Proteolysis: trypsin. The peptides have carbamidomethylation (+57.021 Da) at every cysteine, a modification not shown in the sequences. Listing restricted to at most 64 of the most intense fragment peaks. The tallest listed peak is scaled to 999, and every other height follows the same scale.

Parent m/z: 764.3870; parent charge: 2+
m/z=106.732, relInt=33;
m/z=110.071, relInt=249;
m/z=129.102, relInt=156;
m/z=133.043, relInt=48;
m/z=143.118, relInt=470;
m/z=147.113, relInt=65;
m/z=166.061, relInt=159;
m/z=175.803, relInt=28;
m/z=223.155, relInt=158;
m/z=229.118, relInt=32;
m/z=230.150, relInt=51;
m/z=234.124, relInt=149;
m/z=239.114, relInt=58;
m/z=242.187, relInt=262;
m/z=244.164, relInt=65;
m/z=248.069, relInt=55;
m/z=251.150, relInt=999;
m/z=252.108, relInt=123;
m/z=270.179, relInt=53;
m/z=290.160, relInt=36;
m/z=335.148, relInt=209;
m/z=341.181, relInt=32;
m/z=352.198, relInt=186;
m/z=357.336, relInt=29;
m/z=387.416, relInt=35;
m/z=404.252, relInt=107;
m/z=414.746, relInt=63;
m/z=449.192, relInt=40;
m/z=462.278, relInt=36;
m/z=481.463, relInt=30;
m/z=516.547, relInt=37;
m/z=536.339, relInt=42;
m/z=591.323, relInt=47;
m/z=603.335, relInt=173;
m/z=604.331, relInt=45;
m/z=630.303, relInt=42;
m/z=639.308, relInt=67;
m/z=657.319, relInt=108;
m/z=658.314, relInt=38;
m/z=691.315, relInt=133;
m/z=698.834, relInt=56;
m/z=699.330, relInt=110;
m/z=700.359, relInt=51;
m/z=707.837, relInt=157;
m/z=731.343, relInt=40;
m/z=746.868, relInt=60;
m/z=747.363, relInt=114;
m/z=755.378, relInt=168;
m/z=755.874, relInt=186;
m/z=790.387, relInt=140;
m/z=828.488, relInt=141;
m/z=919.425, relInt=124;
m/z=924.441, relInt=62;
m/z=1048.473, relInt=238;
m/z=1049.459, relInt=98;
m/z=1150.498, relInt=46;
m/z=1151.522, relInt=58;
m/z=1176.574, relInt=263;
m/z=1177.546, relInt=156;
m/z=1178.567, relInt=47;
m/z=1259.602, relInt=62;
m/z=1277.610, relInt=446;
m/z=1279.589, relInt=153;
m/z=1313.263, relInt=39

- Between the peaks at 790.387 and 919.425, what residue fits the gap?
  The separation is 129.038, consistent with glutamate (E) at residue mass 129.043.

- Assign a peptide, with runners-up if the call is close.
  LHTKEEVLENCR
How sure: probable
Competing matches: n/a

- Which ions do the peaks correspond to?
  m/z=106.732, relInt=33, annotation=unassigned;
m/z=110.071, relInt=249, annotation=H immonium;
m/z=129.102, relInt=156, annotation=unassigned;
m/z=133.043, relInt=48, annotation=C(cam) immonium;
m/z=143.118, relInt=470, annotation=unassigned;
m/z=147.113, relInt=65, annotation=unassigned;
m/z=166.061, relInt=159, annotation=unassigned;
m/z=175.803, relInt=28, annotation=unassigned;
m/z=223.155, relInt=158, annotation=a2;
m/z=229.118, relInt=32, annotation=int EV;
m/z=230.150, relInt=51, annotation=int TK;
m/z=234.124, relInt=149, annotation=unassigned;
m/z=239.114, relInt=58, annotation=int HT;
m/z=242.187, relInt=262, annotation=unassigned;
m/z=244.164, relInt=65, annotation=unassigned;
m/z=248.069, relInt=55, annotation=unassigned;
m/z=251.150, relInt=999, annotation=b2;
m/z=252.108, relInt=123, annotation=unassigned;
m/z=270.179, relInt=53, annotation=unassigned;
m/z=290.160, relInt=36, annotation=unassigned;
m/z=335.148, relInt=209, annotation=y2;
m/z=341.181, relInt=32, annotation=unassigned;
m/z=352.198, relInt=186, annotation=b3;
m/z=357.336, relInt=29, annotation=unassigned;
m/z=387.416, relInt=35, annotation=unassigned;
m/z=404.252, relInt=107, annotation=unassigned;
m/z=414.746, relInt=63, annotation=unassigned;
m/z=449.192, relInt=40, annotation=y3;
m/z=462.278, relInt=36, annotation=b4-H2O;
m/z=481.463, relInt=30, annotation=unassigned;
m/z=516.547, relInt=37, annotation=unassigned;
m/z=536.339, relInt=42, annotation=unassigned;
m/z=591.323, relInt=47, annotation=b5-H2O;
m/z=603.335, relInt=173, annotation=unassigned;
m/z=604.331, relInt=45, annotation=unassigned;
m/z=630.303, relInt=42, annotation=y10-H2O(2+);
m/z=639.308, relInt=67, annotation=y10(2+);
m/z=657.319, relInt=108, annotation=unassigned;
m/z=658.314, relInt=38, annotation=unassigned;
m/z=691.315, relInt=133, annotation=y5;
m/z=698.834, relInt=56, annotation=y11-H2O(2+);
m/z=699.330, relInt=110, annotation=y11-NH3(2+);
m/z=700.359, relInt=51, annotation=unassigned;
m/z=707.837, relInt=157, annotation=y11(2+);
m/z=731.343, relInt=40, annotation=unassigned;
m/z=746.868, relInt=60, annotation=unassigned;
m/z=747.363, relInt=114, annotation=unassigned;
m/z=755.378, relInt=168, annotation=prec-H2O(2+);
m/z=755.874, relInt=186, annotation=prec-NH3(2+);
m/z=790.387, relInt=140, annotation=y6;
m/z=828.488, relInt=141, annotation=unassigned;
m/z=919.425, relInt=124, annotation=y7;
m/z=924.441, relInt=62, annotation=unassigned;
m/z=1048.473, relInt=238, annotation=y8;
m/z=1049.459, relInt=98, annotation=unassigned;
m/z=1150.498, relInt=46, annotation=unassigned;
m/z=1151.522, relInt=58, annotation=unassigned;
m/z=1176.574, relInt=263, annotation=y9;
m/z=1177.546, relInt=156, annotation=unassigned;
m/z=1178.567, relInt=47, annotation=unassigned;
m/z=1259.602, relInt=62, annotation=y10-H2O;
m/z=1277.610, relInt=446, annotation=y10;
m/z=1279.589, relInt=153, annotation=unassigned;
m/z=1313.263, relInt=39, annotation=unassigned

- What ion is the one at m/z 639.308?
  The ion observed at m/z 639.308 is y10(2+). It represents the last 10 residues (TKEEVLENCR), charge 2+.

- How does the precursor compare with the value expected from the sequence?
  Calculated m/z 764.3828 implies an error of +5.4 ppm.

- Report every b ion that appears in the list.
  b2 and b3.